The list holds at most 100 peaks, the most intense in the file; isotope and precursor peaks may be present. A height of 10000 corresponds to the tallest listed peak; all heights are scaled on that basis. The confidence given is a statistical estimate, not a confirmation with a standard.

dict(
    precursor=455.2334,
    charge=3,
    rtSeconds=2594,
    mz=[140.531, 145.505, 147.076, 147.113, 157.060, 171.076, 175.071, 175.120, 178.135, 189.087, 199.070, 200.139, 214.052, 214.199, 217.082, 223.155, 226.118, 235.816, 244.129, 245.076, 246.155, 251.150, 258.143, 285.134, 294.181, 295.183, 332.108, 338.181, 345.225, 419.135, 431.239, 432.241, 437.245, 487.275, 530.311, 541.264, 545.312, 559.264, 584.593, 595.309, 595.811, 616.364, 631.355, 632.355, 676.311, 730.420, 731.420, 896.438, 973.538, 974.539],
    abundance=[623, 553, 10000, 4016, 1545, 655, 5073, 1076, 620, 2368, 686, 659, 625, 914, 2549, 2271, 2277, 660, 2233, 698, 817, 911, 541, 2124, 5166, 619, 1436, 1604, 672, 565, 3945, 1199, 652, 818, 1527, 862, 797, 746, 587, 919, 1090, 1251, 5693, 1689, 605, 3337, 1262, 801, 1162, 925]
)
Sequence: SSSEDKVTVHFK
Confidence: 99%
Competing matches: none
Molecular formula: C59H94N16O21; Monoisotopic mass: 1362.6779 Da; Explained intensity: 75%; Protein match: Adrenodoxin, mitochondrial (Fdx1, P24483); Position in protein: 65-76; Measured neutral mass: 1362.678 Da; Residues the ladder does not order: S3-E4, D5-K6
Fragment ions: 147.113: y1 | 294.181: y2 | 431.239: y3 | 530.311: y4 | 631.355: y5 | 730.420: y6 | 973.538: y8 | 487.275: y8++ | 595.309: y10++ | 175.071: b2 | 157.060: b2-H2O | 147.076: a2 | 189.087: internal-SE-CO | 199.070: internal-SE-H2O | 217.082: internal-SE | 244.129: internal-DK | 245.076: internal-ED | 285.134: internal-HF | 332.108: internal-SED | 338.181: internal-TVH | 295.183: y2 isotope | 432.241: y3 isotope | 595.811: y10++ isotope | 632.355: y5 isotope | 731.420: y6 isotope | 974.539: y8 isotope

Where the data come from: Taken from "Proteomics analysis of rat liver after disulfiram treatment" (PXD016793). Sample source (organism): Rattus norvegicus. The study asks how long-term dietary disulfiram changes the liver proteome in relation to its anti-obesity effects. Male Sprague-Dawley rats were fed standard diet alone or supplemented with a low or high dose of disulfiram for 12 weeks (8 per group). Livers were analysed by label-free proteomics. Sample conditions: strain: Sprague-Dawley; material: liver; treatment: none (standard diet alone); dose: 0 mg/kg body weight; medium: standard diet; time: 12 weeks. Digest: trypsin. Setup: Q Exactive, HCD.